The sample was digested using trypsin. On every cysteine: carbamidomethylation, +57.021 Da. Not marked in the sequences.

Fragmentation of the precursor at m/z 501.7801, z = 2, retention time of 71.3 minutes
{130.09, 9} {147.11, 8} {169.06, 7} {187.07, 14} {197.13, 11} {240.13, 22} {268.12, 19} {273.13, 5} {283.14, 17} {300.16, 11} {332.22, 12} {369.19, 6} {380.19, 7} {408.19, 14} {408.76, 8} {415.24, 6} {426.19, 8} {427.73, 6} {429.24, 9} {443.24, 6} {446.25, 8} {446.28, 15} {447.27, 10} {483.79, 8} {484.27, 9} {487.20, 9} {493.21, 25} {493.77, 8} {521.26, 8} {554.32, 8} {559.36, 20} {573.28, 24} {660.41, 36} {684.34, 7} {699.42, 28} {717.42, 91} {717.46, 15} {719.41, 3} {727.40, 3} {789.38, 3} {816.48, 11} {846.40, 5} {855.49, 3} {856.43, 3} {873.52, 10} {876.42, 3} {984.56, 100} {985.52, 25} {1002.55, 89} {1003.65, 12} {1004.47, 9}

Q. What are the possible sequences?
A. EGVGTINGKK (secure)

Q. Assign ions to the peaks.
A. 130.09 y1-17, 147.11 y1, 169.06 b2-18, 187.07 b2, 332.22 y3, 426.19 b5-18, 429.24 y4-17, 446.28 y4, 559.36 y5, 660.41 y6, 699.42 y7-18, 717.42 y7, 816.48 y8, 855.49 y9-18, 873.52 y9, 1002.55 prec

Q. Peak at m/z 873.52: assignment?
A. At m/z 873.52 the ion is y9, which denotes the last 9 residues (GVGTINGKK), charge 1+.

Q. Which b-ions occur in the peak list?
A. b2.

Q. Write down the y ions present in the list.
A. y1, y3, y4, y5, y6, y7, y8 and y9.

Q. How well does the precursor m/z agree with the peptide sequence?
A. Compared with the calculated m/z (501.7826), the error amounts to -4.9 ppm.